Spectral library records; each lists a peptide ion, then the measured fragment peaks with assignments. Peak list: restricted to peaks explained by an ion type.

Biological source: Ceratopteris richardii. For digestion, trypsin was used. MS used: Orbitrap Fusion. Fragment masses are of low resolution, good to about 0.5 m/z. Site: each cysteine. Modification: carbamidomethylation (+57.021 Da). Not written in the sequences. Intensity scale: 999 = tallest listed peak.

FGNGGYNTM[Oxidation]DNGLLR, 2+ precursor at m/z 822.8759
288.23  153 y2, 458.30  135 y4, 572.30  573 y5, 573.44  291 y5 isotope, 578.22  164 b6-H2O, 687.40  433 y6, 688.37  132 y6 isotope, 720.94  302 y13 2+
834.60  206 y7, 935.48  593 y8, 936.46  351 y8 isotope, 1049.45  999 y9, 1050.47  474 y9 isotope, 1073.37  174 b10, 1212.59  311 y10, 1213.57  187 y10 isotope
1326.64  300 y12
Confidence in the match: 99%